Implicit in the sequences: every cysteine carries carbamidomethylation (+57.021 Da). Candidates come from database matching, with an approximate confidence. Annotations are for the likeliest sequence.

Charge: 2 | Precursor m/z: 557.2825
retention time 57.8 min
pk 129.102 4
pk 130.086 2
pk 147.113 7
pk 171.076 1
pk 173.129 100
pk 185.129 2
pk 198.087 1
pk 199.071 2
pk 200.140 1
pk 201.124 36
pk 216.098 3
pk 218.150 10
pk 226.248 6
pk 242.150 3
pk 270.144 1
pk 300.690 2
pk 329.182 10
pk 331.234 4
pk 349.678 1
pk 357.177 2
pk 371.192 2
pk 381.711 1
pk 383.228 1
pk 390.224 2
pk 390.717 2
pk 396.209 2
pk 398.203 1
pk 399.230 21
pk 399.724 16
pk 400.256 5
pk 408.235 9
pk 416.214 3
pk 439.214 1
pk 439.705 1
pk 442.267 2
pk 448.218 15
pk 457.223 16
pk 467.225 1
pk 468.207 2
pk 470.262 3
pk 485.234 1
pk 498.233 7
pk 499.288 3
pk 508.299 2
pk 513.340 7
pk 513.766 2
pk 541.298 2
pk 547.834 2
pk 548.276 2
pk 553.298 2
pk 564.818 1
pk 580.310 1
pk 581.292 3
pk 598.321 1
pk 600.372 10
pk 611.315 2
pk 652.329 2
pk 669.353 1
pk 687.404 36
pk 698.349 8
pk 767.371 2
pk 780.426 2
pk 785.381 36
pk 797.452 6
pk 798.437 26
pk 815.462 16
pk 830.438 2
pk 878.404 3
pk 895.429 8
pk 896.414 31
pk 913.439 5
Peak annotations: 173.129 is a2 | 201.124 is b2 | 687.404 is y7-H3PO4 | 785.381 is y7 | 896.414 is b8 | 798.437 is b8-H3PO4 | 457.223 is y8^2+ | 815.462 is y8-H3PO4 | 448.218 is y8-H2O^2+ | 329.182 is b3 | 218.150 is y2 | 600.372 is y6-H3PO4 | 408.235 is y8-H3PO4^2+ | 698.349 is y6 | 895.429 is y8-H2O | 147.113 is y1 | 513.340 is y5-H3PO4 | 498.233 is y4 | 400.256 is y4-H3PO4 | 913.439 is y8 | 129.102 is y1-H2O | 331.234 is y3 | 242.150 is int. LQ | 216.098 is int. QS | 878.404 is b8-H2O | 416.214 is b4 | 548.276 is precursor-H2O^2+ | 767.371 is y7-H2O | 611.315 is y5 | 130.086 is y1-NH3 | 513.766 is y9^2+ | 300.690 is y6-H3PO4^2+ | 185.129 is int. IA | 485.234 is b5-H2O | 398.203 is b4-H2O | 349.678 is y6^2+ | 598.321 is b6-H2O | 200.140 is y2-H2O | 198.087 is int. QS-H2O
Match: SLQSSLS(ph)IAK
Confidence: 0.99
Modified residues: phosphorylation on S7
Molecular formula: C44H81N12O19P
Theoretical neutral mass: 1112.5479 Da
Intensity explained: 82%
Order not fixed by the main ion series: none

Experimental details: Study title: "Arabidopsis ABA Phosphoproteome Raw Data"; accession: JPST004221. The sample derives from Arabidopsis thaliana. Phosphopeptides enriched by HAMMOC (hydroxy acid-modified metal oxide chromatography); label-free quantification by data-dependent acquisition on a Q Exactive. Sample conditions: strain: Col-0; genotype: wild type; material: shoot; treatment: abscisic acid (ABA); dose: 50 µM; time: 90 min; extract: phosphopeptide enrichment (HAMMOC). The enzyme used for digestion was trypsin. Instrument: Q Exactive; fragmentation: HCD.